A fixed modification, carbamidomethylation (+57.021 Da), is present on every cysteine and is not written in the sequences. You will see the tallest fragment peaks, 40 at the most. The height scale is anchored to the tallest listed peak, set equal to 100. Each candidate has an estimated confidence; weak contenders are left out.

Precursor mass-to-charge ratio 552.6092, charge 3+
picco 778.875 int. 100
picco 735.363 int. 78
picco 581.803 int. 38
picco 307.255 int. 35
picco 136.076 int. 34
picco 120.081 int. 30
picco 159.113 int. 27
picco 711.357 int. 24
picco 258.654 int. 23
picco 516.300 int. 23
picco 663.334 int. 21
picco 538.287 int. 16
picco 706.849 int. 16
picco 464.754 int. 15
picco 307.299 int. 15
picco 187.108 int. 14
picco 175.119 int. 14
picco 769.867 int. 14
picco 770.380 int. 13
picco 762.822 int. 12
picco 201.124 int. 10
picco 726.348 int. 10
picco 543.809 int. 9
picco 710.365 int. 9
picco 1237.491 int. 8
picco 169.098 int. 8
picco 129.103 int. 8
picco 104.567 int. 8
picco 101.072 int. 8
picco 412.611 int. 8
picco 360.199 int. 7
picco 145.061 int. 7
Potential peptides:
- VSGSYSFSLPDGRQR: 0.99
Mods: none
Elemental formula: C71H110N22O24
Mass error: -0.3 ppm
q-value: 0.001
Protein match: Putative cuticle protein (A0A0K8R8V3)
Position in protein: 103-117
Organism: Ixodes ricinus
Observed mass: 1654.806 Da
Order taken from the database: S8-D11, G12-Q14
What each peak is:
* 101.072 = Q immonium
* 120.081 = F immonium
* 136.076 = Y immonium
* 145.061 = int SG
* 159.113 = a2+
* 169.098 = b2-H2O+
* 175.119 = y1+
* 187.108 = b2+
* 201.124 = int SL
* 258.654 = y4++
* 464.754 = y8++
* 516.300 = y4+
* 538.287 = y9++
* 581.803 = y10++
* 663.334 = y11++
* 706.849 = y12++
* 710.365 = y6-H2O+
* 711.357 = y6-NH3+
* 735.363 = y13++
* 769.867 = y14-H2O++
* 778.875 = y14++

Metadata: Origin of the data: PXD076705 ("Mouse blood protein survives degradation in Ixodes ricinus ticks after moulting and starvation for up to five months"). Organism: Ixodes ricinus. Sample details: material: whole tick protein extract (pooled ticks). Peptides were generated by digestion with trypsin. The instrument was Q Exactive HF, and the fragmentation method was HCD.